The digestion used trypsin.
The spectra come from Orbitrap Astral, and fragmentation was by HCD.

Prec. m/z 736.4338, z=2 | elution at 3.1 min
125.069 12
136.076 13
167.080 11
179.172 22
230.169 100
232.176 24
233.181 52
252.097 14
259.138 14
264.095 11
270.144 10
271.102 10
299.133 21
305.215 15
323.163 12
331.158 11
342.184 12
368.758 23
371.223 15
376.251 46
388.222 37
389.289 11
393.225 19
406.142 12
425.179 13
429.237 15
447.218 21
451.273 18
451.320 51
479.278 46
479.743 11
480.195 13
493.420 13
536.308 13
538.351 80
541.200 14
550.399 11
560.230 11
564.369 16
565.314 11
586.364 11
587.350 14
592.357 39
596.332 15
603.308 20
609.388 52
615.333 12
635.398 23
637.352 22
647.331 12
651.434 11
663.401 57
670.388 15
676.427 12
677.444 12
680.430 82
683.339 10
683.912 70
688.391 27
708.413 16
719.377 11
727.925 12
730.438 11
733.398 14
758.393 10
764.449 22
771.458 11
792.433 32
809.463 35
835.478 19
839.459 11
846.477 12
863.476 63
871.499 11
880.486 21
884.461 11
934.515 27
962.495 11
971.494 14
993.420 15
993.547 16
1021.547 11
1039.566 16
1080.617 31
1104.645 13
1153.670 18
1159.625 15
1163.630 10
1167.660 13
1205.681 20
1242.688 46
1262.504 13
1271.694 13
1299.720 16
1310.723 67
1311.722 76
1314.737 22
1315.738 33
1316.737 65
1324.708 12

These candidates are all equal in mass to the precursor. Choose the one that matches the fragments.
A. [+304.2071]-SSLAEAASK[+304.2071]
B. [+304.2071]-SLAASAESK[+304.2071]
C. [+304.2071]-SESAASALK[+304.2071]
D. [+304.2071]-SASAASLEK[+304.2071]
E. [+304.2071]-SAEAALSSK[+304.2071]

Option A, [+304.2071]-SSLAEAASK[+304.2071]. Matched b and y fragment ions: 13 for A, 5 for B, 3 for C, 3 for D and 5 for E.

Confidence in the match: 0.99
Marked peaks: [(451.320, "y1"), (538.351, "y2"), (609.388, "y3"), (680.430, "y4"), (809.463, "y5"), (1080.617, "y8"), (479.278, "b2"), (592.357, "b3"), (663.401, "b4"), (792.433, "b5"), (863.476, "b6"), (934.515, "b7"), (1021.547, "b8"), (564.369, "a3"), (764.449, "a5"), (835.478, "a6"), (993.547, "a8"), (727.925, "precursor-NH3++"), (305.215, "tag ion")]